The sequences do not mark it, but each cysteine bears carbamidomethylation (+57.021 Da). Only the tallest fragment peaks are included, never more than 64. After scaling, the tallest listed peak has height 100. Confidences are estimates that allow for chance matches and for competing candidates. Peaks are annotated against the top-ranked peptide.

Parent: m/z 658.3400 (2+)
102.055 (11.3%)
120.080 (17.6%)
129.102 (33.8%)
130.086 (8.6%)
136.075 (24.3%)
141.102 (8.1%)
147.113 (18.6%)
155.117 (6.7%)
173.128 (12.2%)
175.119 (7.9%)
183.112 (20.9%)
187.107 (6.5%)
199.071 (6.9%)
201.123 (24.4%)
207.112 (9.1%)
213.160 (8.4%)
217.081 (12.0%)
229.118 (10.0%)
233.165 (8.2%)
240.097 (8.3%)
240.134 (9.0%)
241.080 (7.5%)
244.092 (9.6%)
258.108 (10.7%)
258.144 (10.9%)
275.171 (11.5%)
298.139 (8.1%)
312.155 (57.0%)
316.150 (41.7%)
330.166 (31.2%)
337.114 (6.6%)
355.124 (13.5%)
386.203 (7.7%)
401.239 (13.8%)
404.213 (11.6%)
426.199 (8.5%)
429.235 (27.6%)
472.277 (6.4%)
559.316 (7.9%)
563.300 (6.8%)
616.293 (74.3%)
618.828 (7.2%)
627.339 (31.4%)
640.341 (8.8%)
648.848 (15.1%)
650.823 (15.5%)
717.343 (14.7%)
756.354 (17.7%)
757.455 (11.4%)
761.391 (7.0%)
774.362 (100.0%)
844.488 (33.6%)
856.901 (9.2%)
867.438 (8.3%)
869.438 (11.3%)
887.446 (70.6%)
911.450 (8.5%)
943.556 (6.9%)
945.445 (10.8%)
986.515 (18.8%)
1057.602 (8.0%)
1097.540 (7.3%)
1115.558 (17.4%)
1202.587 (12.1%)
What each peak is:
m/z 147.113: y(1)
m/z 275.171: y(2)
m/z 404.213: y(3)
m/z 616.293: y(5)
m/z 717.343: y(6)
m/z 774.362: y(7)
m/z 887.446: y(8)
m/z 986.515: y(9)
m/z 1115.558: y(10)
m/z 1202.587: y(11)
m/z 201.123: b(2)
m/z 330.166: b(3)
m/z 429.235: b(4)
m/z 129.102: y(1)-H2O
m/z 130.086: y(1)-NH3
m/z 258.144: y(2)-NH3
m/z 386.203: y(3)-H2O
m/z 756.354: y(7)-H2O
m/z 869.438: y(8)-H2O
m/z 1097.540: y(10)-H2O
m/z 183.112: b(2)-H2O
m/z 312.155: b(3)-H2O
m/z 173.128: a(2)
m/z 401.239: a(4)
m/z 199.071: SE-H2O internal
m/z 213.160: VL internal
m/z 217.081: SE internal
m/z 229.118: EV internal
m/z 298.139: SEV-H2O internal
m/z 316.150: SEV internal
m/z 102.055: immonium E
Rank 1: ISEVLGTPDEQK, probability 99%
Modified residues: none; Calculated mass: 1314.6667 Da; Cleavages seen: 10 of 11; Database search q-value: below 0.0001; Observed mass: 1314.665 Da
Probably co-isolated: QENVSVVNGAGLK, charge 2, m/z 657.85; its peaks: b(2) 258.108, y(6) 559.316, y(8) 757.455, y(9) 844.488, y(10) 943.556, y(11) 1057.602

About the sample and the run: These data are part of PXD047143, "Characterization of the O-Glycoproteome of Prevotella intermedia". Source species: Prevotella intermedia ATCC 25611 = DSM 20706. Sample conditions: strain: ATCC 25611. Proteins were digested with trypsin. Acquisition instrument: Orbitrap Fusion Lumos.